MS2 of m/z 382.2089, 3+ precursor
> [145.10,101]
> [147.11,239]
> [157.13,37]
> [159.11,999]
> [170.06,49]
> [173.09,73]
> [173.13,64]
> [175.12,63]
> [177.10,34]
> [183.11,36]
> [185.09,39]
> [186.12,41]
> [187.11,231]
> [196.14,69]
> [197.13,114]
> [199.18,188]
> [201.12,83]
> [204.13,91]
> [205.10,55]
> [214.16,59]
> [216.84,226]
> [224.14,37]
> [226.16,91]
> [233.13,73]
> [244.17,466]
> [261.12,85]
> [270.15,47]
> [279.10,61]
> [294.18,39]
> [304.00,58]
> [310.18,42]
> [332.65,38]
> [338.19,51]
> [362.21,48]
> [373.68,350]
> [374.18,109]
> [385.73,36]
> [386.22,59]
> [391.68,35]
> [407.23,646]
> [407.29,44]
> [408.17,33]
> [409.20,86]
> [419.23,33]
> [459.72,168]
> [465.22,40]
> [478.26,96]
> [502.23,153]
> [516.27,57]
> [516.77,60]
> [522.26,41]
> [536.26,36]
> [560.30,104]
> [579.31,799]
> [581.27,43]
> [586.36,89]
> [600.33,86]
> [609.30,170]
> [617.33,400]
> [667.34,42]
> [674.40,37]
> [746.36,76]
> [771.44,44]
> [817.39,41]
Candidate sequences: {"LLTAHGQGYGK": "99%"}
Modifications: none | Theoretical neutral mass: 1143.6037 Da | Matched intensity: 22% | Taxon: Bos taurus | Neutral mass: 1143.605 Da
Ion assignments:
| m/z | ion |
|---|---|
| 147.11 | y1+ |
| 204.13 | y2+ |
| 609.30 | y6+ |
| 746.36 | y7+ |
| 373.68 | y7++ |
| 817.39 | y8+ |
| 409.20 | y8++ |
| 459.72 | y9++ |
| 516.27 | y10++ |
| 186.12 | y2-H2O+ |
| 187.11 | y2-NH3+ |
| 199.18 | a2+ |
| 516.77 | y10++ M+1 |

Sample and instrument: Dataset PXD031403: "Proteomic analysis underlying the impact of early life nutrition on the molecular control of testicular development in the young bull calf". The sample analysed here came from Bos taurus. The sample: material: testes parenchyma. The protease here was trypsin. The spectra come from Q Exactive, and fragmentation was by HCD.